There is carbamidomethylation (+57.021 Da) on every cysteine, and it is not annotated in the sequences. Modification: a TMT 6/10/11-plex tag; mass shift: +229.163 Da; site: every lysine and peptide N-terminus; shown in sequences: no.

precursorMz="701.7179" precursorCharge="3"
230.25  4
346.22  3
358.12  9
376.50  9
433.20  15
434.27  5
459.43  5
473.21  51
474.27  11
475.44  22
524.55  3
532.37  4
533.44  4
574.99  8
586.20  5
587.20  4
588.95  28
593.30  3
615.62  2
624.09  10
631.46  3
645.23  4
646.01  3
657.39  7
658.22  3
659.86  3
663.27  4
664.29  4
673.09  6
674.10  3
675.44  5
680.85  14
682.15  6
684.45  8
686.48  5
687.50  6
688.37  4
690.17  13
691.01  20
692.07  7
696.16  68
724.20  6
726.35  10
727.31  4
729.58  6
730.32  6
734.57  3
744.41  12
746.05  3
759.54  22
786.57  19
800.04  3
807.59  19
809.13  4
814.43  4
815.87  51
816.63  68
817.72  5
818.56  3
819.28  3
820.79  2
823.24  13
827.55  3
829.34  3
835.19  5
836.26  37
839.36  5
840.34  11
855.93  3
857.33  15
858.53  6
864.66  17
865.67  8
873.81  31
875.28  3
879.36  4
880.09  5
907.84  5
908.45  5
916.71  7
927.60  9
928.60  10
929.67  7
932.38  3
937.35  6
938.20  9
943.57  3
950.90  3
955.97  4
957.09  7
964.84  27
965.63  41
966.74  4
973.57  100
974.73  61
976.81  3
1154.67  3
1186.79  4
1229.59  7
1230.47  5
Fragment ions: y3+ 346.22; b1+ 358.12; b2+ 473.21; b2+ iso1 474.27; b3+ 586.20; b9++ 588.95; y11++ 624.09; b4+ 657.39; b4+ iso1 658.22; y12++ 680.85; b5-H2O+ 726.35; b5+ 744.41; y14++ 759.54; y7+ 814.43; y15++ 815.87; b13++ 823.24; b6-NH3+ 840.34; b6+ 857.33; b6+ iso1 858.53; y16-H2O++ 864.66; y16++ 873.81; y8+ 927.60; b16++ 964.84
First choice: QDLASLPAELINQIGNR, carrying a sodium ion in place of a proton (+21.982 Da) at an undetermined site (prob. 0.90)
Source protein: Nucleus accumbens-associated protein 1 (NACC1, Q96RE7) | Location: 338-354 | Taxon: Homo sapiens

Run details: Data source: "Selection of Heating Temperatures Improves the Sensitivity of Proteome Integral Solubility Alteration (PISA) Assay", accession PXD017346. The sample originates from Homo sapiens. The study evaluates how the choice of heating temperatures affects the sensitivity of the proteome integral solubility alteration (PISA) thermal shift assay. Human cell line lysate was treated with a ligand (here 10 mM NAD) or control, heated at selected temperatures (52 and 54 °C), and the soluble fractions were compared by TMT-based quantitative proteomics. Sample conditions: material: cell line lysate. The proteins were cleaved with trypsin. How were the spectra acquired? On Orbitrap Fusion, using CID. Fragment m/z values are accurate only to about 0.5.